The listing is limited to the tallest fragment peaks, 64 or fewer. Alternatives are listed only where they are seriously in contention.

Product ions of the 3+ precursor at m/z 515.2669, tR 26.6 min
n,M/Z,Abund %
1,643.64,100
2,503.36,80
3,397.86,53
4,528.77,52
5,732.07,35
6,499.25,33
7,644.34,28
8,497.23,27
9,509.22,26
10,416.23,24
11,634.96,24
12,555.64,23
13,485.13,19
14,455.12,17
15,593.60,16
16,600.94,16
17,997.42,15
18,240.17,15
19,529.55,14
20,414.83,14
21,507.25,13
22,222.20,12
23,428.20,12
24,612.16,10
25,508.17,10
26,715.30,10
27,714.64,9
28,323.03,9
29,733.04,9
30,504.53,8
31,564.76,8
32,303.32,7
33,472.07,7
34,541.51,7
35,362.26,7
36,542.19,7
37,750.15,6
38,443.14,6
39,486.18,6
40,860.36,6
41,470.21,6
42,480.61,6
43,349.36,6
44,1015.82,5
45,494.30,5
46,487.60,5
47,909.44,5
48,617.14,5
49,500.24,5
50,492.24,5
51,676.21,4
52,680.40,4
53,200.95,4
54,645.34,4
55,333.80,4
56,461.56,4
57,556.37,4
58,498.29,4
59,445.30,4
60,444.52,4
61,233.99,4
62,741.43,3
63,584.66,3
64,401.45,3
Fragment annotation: 240.17: b2-H2O, 303.32: y3, 362.26: y7++, 397.86: y8++, 414.83: b11+++, 416.23: y4, 455.12: y9++, 470.21: b4-H2O, 499.25: b9-H2O++, 509.22: p-H2O+++, 528.77: y10++, 564.76: b10++, 593.60: y11++, 643.64: y12++, 860.36: b8-H2O, 909.44: y9, 997.42: b9-H2O
Shortlist:
1. EKTEFDAGHILGAR (0.99)
Modified residues: none
Elemental formula: C67H106N20O22
Calculated mass: 1542.7791 Da
Precursor error: -0.1 ppm
Matched intensity: 45%
Bonds covered: 8 of 13
From protein: Rhodanese-related sulfurtransferase (C8U37_10719, A0A2T5ILE6)
Protein's organism: Trichococcus patagoniensis

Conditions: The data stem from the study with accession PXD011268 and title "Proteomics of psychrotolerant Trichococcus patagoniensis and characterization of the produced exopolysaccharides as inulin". Organism of origin: Trichococcus patagoniensis. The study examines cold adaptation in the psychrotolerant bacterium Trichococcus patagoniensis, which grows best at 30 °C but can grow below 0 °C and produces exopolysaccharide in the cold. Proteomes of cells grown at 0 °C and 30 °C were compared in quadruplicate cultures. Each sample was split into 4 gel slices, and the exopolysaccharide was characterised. Conditions of this sample: strain: DSM 18806T; material: cells; treatment: growth at 30 °C; extract: French press lysate, in-gel tryptic digest; fraction: gel slice d. The digestion used trypsin. Acquisition details: instrument LTQ Orbitrap, fragmentation CID. MS2 resolution: low (0.5 m/z tolerance).